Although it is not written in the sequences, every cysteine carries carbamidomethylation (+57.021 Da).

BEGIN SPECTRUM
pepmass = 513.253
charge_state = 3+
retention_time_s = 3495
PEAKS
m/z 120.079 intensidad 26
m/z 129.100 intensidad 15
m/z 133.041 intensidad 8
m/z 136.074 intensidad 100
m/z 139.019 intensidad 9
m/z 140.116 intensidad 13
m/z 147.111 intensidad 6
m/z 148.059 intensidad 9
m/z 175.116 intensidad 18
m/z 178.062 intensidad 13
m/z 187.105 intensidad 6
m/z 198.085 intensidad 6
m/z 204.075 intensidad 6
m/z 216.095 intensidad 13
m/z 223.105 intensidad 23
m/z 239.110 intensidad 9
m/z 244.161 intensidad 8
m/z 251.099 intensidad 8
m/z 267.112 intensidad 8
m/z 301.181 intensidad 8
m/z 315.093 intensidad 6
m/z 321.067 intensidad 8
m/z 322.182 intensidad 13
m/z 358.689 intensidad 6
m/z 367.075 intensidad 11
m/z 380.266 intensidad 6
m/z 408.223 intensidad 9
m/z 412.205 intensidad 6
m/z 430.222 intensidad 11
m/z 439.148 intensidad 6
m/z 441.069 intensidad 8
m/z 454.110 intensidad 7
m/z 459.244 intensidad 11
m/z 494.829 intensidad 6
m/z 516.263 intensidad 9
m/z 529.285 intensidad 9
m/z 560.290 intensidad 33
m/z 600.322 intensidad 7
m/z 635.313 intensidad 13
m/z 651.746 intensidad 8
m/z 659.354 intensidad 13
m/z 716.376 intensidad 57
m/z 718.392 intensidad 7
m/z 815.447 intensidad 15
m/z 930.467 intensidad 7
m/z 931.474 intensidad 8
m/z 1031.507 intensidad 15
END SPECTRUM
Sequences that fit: {"YSQQTDVGVTHFR": "99%"}
Calculated mass: 1536.7321 Da
Backbone bonds with an ion: 10 of 12
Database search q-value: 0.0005
Measured neutral mass: 1536.737 Da
Annotation: imm F (120.079) | imm Y (136.074) | y1+ (175.116) | internal SQ-H2O (198.085) | internal SQ (216.095) | a2+ (223.105) | internal TH (239.110) | b2+ (251.099) | y2+ (322.182) | y6++ (358.689) | y7++ (408.223) | y3+ (459.244) | y9++ (516.263) | y4+ (560.290) | y11-H2O++ (635.313) | y5+ (659.354) | y6+ (716.376) | y7+ (815.447) | y8+ (930.467) | y8+ 13C (931.474) | y9+ (1031.507)

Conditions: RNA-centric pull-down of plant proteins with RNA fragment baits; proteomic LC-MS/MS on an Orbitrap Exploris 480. enzyme=trypsin. Acquired on Orbitrap Exploris 480 with HCD.